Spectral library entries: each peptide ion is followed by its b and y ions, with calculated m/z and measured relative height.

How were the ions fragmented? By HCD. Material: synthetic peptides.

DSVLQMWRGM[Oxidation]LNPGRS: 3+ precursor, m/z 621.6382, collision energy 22
- 106.050/22 y1
- 203.066/69 b2
- 208.616/9 y4++
- 302.135/249 b3
- 415.219/179 b4
- 416.225/115 y4
- 424.208/12 y8++
- 502.259/181 y9++
- 508.753/56 b8++
- 530.268/50 y5
- 543.277/70 b5
- 595.298/442 y10++
- 610.781/34 b10++
- 643.352/33 y6
- 660.819/622 y11++
- 667.323/16 b11++
- 674.318/57 b6
- 724.848/1000 y12++
- 772.871/32 b13++
- 781.390/834 y13++
- 790.388/24 y7
- 830.924/117 y14++
- 847.409/70 y8
- 860.397/18 b7
- 879.432/20 b15++
- 1016.498/8 b8

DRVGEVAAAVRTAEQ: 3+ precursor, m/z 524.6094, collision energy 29
- 147.076/347 y1
- 272.135/9 b2
- 276.119/41 y2
- 279.138/15 b5++
- 328.672/51 b6++
- 347.156/9 y3
- 352.190/8 y6++
- 364.190/142 b7++
- 371.204/6 b3
- 387.709/28 y7++
- 399.709/106 b8++
- 423.227/22 y8++
- 428.225/6 b4
- 435.227/28 b9++
- 448.204/22 y4
- 458.746/11 y9++
- 557.268/309 b5
- 562.812/144 b11++
- 604.305/211 y5
- 613.336/69 b12++
- 648.855/315 b13++
- 656.336/482 b6
- 703.373/356 y6
- 713.376/1000 b14++
- 727.373/435 b7
- 774.410/403 y7
- 798.410/201 b8
- 845.448/301 y8
- 869.448/94 b9
- 916.485/72 y9
- 968.516/5 b10

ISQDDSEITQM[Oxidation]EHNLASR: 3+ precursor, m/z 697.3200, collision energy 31
- 175.119/100 y1
- 201.123/185 b2
- 262.151/78 y2
- 329.182/222 b3
- 333.188/120 y3
- 560.315/117 y5
- 601.783/330 y10++
- 658.325/146 y11++
- 697.374/1000 y6
- 766.362/89 y13++
- 823.876/93 y14++
- 826.417/71 y7
- 881.389/228 y15++
- 988.934/158 y17++
- 989.442/462 b9
- 1101.511/55 y9

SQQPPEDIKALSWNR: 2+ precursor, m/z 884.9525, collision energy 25
- 175.119/19 y1
- 216.098/117 b2
- 289.162/10 y2
- 344.156/86 b3
- 441.209/17 b4
- 475.241/13 y3
- 562.273/52 y4
- 616.325/21 y10++
- 664.852/27 y11++
- 675.357/27 y5
- 713.378/1000 y12++
- 746.394/45 y6
- 777.407/71 y13++
- 782.332/20 b7
- 841.436/6 y14++
- 874.489/35 y7
- 895.416/18 b8
- 987.573/80 y8
- 1094.548/13 b10
- 1102.600/20 y9
- 1207.632/23 b11
- 1231.643/9 y10
- 1294.664/6 b12
- 1328.696/95 y11
- 1425.749/299 y12
- 1553.807/19 y13
- 1594.786/7 b14

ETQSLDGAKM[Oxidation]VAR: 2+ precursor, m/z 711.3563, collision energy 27
- 175.119/211 y1
- 231.098/25 b2
- 246.156/123 y2
- 345.224/83 y3
- 359.156/89 b3
- 374.710/29 y7++
- 432.224/27 y8++
- 446.188/184 b4
- 488.766/99 y9++
- 492.260/182 y4
- 532.282/254 y10++
- 559.272/78 b5
- 596.311/648 y11++
- 620.355/214 y5
- 646.835/459 y12++
- 674.299/250 b6
- 691.392/96 y6
- 748.413/983 y7
- 802.358/56 b8
- 863.440/1000 y8
- 976.524/327 y9
- 1063.556/490 y10
- 1191.615/75 y11
- 1247.594/72 b12

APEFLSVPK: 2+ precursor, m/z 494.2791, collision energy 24
- 147.113/60 y1
- 169.097/153 b2
- 244.166/211 y2
- 298.140/72 b3
- 343.234/25 y3
- 410.234/16 y7++
- 430.266/75 y4
- 445.208/19 b4
- 458.761/1000 y8++
- 543.350/43 y5
- 558.292/40 b5
- 645.324/16 b6
- 690.419/132 y6
- 819.461/235 y7
- 841.445/14 b8
- 916.514/48 y8

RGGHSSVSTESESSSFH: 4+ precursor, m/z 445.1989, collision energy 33
- 156.077/1000 y1
- 204.609/74 b4++
- 248.125/120 b5++
- 271.151/23 b3
- 291.641/378 b6++
- 303.145/225 y2
- 341.175/333 b7++
- 362.504/11 b11+++
- 384.691/241 b8++
- 390.177/200 y3
- 408.210/163 b4
- 435.215/69 b9++
- 477.209/238 y4
- 495.242/53 b5
- 499.736/81 b10++
- 543.252/36 b11++
- 564.241/441 y5
- 582.274/157 b6
- 681.343/216 b7
- 693.284/54 y6
- 768.375/81 b8
- 780.316/58 y7
- 869.422/28 b9
- 998.465/14 b10

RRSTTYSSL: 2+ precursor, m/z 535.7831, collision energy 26
- 132.102/377 y1
- 219.134/1000 y2
- 251.148/123 b4++
- 301.672/159 b5++
- 306.166/226 y3
- 313.210/148 b2
- 383.204/252 b6++
- 426.720/585 b7++
- 469.229/79 y4
- 470.236/952 b8++
- 852.432/63 b7
- 914.458/112 y8

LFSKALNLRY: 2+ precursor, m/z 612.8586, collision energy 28
- 182.081/129 y1
- 261.160/276 b2
- 338.182/55 y2
- 348.192/85 b3
- 439.266/254 y7++
- 451.266/38 y3
- 476.287/58 b4
- 482.782/917 y8++
- 522.322/188 b9++
- 547.324/161 b5
- 556.317/625 y9++
- 565.309/231 y4
- 660.408/54 b6
- 678.393/483 y5
- 749.430/1000 y6
- 877.525/237 y7
- 964.557/958 y8
- 1111.626/80 y9

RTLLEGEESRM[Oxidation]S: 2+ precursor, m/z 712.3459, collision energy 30
- 253.085/209 y2
- 258.156/99 b2
- 371.240/119 b3
- 484.324/168 b4
- 496.218/819 y4
- 586.307/1000 b10++
- 613.367/683 b5
- 625.261/214 y5
- 659.825/439 b11++
- 799.431/375 b7
- 811.325/475 y7
- 928.473/946 b8
- 1015.505/135 b9
- 1267.583/171 y11

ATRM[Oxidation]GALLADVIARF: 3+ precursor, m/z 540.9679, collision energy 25
- 166.086/191 y1
- 173.092/18 b2
- 253.658/20 y4++
- 302.647/72 b6++
- 303.192/56 y5++
- 322.187/73 y2
- 329.193/19 b3
- 359.189/251 b7++
- 393.224/471 y3
- 396.224/35 y7++
- 415.731/489 b8++
- 451.250/235 b9++
- 452.766/33 y8++
- 506.309/1000 y4
- 508.763/667 b10++
- 533.250/27 b5
- 558.298/160 b11++
- 604.287/186 b6
- 605.377/383 y5
- 614.840/21 b12++
- 717.371/769 b7
- 720.404/979 y6
- 728.409/177 b14++
- 791.441/800 y7
- 830.455/240 b8
- 901.492/87 b9
- 904.525/126 y8
- 1016.519/197 b10
- 1115.588/40 b11

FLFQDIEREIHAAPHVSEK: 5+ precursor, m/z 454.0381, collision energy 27
- 147.113/132 y1
- 231.632/59 y4++
- 261.160/355 b2
- 348.687/369 y6++
- 363.187/224 y3
- 363.533/110 y10+++
- 419.725/101 y8++
- 462.256/276 y4
- 488.254/156 y9++
- 539.290/187 y14+++
- 544.796/86 y10++
- 577.632/1000 y15+++
- 599.315/132 y5
- 620.318/862 y16+++
- 646.338/82 b10++
- 669.341/515 y17+++
- 696.367/404 y6
- 767.405/95 y7
- 838.442/176 y8
- 865.945/85 y15++

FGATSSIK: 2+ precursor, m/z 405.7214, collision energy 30
- 147.113/189 y1
- 205.097/333 b2
- 260.197/82 y2
- 276.134/28 b3
- 347.229/51 y3
- 434.261/107 y4
- 464.214/13 b5
- 535.309/205 y5
- 606.346/344 y6
- 663.367/1000 y7